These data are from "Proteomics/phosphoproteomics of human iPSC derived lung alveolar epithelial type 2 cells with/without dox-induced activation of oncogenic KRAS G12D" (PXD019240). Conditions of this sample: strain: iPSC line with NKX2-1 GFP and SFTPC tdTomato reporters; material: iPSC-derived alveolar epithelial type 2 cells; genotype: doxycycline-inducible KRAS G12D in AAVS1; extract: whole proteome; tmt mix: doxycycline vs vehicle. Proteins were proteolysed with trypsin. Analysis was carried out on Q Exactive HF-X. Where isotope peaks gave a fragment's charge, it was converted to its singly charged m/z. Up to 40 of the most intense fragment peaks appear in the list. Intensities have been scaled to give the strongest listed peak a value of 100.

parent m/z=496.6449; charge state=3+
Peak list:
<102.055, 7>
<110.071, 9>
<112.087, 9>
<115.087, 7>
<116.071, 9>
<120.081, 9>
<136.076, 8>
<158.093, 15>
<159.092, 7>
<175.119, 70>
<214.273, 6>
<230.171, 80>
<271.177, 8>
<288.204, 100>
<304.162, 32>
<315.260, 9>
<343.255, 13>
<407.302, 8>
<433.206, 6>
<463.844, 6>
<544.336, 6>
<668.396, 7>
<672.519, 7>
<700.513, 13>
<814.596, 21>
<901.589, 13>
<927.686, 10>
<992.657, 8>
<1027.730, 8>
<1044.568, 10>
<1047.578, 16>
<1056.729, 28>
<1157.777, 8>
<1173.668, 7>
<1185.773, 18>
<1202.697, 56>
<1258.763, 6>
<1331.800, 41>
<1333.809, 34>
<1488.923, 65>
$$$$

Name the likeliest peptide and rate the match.
(tmt)-LK(tmt)LLEEER (prob. 0.99)

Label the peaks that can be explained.
175.119 -> y1 +R, 304.162 -> y2 +E, 433.206 -> y3 +E, 343.255 -> b1 +(tmt)-L, 700.513 -> b2 +K(tmt), 407.302 -> b3++ +L, 463.844 -> b4++ +L, 158.093 -> y1-NH3, 315.260 -> a1, 672.519 -> a2, 102.055 -> imm. E, 112.087 -> imm. R-NH3, 230.171 -> intact tag

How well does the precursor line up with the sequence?
Calculated m/z 496.6448 implies an error of +0.3 ppm.

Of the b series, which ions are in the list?
b1, b2, b3 and b4.

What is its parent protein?
ATP-binding cassette sub-family F member 1 (ABCF1, Q8NE71), residues 388 to 395.

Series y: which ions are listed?
y1, y2 and y3.